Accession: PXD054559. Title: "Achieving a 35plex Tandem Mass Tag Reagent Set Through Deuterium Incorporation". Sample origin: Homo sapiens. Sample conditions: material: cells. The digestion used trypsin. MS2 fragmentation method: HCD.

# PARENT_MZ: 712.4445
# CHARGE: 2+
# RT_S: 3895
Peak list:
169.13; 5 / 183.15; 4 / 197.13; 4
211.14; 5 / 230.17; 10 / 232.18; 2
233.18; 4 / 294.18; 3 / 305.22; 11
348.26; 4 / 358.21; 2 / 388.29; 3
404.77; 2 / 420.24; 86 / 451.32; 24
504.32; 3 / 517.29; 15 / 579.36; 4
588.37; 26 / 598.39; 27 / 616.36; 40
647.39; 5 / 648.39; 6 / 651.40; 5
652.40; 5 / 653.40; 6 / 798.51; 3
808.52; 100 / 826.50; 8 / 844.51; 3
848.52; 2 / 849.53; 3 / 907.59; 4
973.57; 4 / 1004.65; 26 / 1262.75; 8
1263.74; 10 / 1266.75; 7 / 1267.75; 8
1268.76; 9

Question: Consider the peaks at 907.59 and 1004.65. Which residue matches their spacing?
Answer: The separation is 97.06, consistent with proline (P) at residue mass 97.05.

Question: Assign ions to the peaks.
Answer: 451.32 = y1 +K[TMTpro] | 598.39 = y2 +F | 808.52 = y4 +PL | 404.77 = y4^2+ | 907.59 = y5 +V | 1004.65 = y6 +P | 420.24 = b1 +[TMTpro]-D | 517.29 = b2 +P | 616.36 = b3 +V | 826.50 = b5 +PL | 973.57 = b6 +F | 588.37 = a3 | 798.51 = a5 | 169.13 = internal-PV-CO | 183.15 = internal-PL-CO | 197.13 = internal-PV | 211.14 = internal-PL | 294.18 = internal-PVP | 358.21 = internal-PLF | 305.22 = whole tag

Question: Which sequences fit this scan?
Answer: [TMTpro]-DPVPLFK[TMTpro], confident, 98%

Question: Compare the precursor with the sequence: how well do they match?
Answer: theoretical_mz=712.4439; error=+0.9 ppm.

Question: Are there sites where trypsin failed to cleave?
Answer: Missed cleavages: none.

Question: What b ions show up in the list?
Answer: b1, b2, b3, b5 and b6.

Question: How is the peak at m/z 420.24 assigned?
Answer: The peak at m/z 420.24 comes from b1, that is, the first residue (D), charge 1+.